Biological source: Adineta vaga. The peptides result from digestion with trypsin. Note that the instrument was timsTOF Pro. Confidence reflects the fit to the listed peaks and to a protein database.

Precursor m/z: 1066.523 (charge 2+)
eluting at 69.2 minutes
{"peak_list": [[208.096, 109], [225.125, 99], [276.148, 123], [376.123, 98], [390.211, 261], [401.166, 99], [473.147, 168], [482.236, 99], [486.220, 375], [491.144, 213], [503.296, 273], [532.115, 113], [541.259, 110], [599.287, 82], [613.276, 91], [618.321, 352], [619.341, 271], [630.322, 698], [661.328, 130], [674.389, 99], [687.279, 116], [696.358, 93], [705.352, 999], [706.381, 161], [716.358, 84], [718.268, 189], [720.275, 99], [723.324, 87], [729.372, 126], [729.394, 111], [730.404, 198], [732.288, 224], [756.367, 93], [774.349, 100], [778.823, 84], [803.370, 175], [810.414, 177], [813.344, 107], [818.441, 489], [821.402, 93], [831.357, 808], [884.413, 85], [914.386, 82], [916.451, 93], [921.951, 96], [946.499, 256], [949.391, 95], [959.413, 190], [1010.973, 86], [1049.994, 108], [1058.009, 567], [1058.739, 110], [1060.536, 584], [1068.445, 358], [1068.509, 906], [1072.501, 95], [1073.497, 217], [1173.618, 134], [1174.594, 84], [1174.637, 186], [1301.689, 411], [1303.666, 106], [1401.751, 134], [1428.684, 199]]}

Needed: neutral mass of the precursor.
Taking the proton mass 1.00728 off the m/z and then multiplying by 2 gives 2131.031 Da.

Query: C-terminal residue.
Arginine, R.

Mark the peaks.
- y3 +NTR, 390.211
- y4 +L, 503.296
- y5 +D, 618.321
- y6 +S, 705.352
- y7 +I, 818.441
- y8 +Q, 946.499
- y9 +N, 1060.536
- y10 +L, 1173.618
- y11 +Q, 1301.689
- b4, 486.220
- b6 +MD, 732.288
- b7 +V, 831.357
- b8 +Q, 959.413
- b9 +L, 1072.501
- b2-NH3, 225.125
- b7-H2O, 813.344
- precursor-NH3^2+, 1058.009
- int. DEMD, 491.144

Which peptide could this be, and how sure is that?
LQDEMDVQLNQISDLNTR, very strong

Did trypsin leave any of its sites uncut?
No missed sites.

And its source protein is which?
Uncharacterized protein (EDS130_LOCUS13525, A0A814EYC4, Adineta ricciae), residues 1877 to 1894; it is shared, with other genes numbering 2.

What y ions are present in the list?
y3, y4, y5, y6, y7, y8, y9, y10 and y11.

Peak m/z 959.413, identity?
m/z 959.413 corresponds to b8, i.e. the first 8 residues (LQDEMDVQ), charge 1+.